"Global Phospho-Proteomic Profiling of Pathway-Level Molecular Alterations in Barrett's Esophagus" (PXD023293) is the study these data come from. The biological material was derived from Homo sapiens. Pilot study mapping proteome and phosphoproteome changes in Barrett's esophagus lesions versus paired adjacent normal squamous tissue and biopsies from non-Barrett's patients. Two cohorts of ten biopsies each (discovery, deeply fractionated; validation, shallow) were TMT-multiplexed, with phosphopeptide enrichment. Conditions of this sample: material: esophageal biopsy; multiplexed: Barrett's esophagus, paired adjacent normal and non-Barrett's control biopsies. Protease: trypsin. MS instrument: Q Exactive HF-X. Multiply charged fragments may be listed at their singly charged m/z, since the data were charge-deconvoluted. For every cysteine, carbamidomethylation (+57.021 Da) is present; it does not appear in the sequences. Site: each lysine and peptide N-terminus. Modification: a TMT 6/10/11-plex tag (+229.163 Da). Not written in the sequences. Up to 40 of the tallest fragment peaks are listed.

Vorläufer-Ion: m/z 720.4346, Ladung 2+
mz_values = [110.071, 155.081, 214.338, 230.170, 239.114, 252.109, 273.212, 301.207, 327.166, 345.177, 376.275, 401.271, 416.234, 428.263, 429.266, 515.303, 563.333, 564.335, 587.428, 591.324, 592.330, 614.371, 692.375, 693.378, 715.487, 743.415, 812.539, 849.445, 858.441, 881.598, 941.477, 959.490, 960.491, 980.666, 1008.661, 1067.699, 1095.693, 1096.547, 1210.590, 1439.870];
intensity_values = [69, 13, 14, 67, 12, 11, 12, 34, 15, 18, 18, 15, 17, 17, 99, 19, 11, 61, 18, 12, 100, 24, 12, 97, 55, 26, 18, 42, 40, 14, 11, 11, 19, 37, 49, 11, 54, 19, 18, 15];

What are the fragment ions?
whole tag 230.170 | y4-H2O 327.166 | y4 345.177 | b1 587.428 | b2 715.487 | b3 812.539 | a5 980.666 | b5 1008.661 | a6 1067.699 | b6 1095.693 | precursor 1439.870

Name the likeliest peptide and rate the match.
KQPPVSPGTA
Match probability: 99%
Competing matches: n/a